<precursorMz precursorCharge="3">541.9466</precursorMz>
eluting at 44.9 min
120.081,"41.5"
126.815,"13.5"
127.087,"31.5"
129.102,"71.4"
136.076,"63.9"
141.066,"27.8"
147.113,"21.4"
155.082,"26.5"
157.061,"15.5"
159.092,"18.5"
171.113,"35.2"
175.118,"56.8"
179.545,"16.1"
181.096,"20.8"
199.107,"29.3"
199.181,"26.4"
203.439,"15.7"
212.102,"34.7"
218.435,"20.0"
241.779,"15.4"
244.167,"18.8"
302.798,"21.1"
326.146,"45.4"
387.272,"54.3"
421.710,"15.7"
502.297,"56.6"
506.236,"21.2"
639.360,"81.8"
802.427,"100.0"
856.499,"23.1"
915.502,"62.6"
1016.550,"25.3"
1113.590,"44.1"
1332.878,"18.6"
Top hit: GGAPGGNPTLYHDLVR
Confidence: confident
Precursor error: +0.9 ppm
Matched intensity: 65%
Residues the ladder does not order: G1-N7, L14-V15
Peak identities:
y_1	175.118
y_3	387.272
y_4	502.297
y_5	639.360
y_6	802.427
y_7	915.502
y_8	1016.550
y_9	1113.590
int(PG-CO)	127.087
int(PG)	155.082
int(PT-CO)	171.113
int(PT-H2O)	181.096
int(PT)	199.107
int(NP)	212.102
int(PGGN)	326.146
imm Y	136.076

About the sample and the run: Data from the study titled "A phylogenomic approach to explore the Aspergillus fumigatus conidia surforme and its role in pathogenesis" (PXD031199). Sample details: material: conidial surface peptides (trypsin shaving); medium: potato dextrose agar. Proteins were subjected to digestion with trypsin. Run on Q Exactive HF.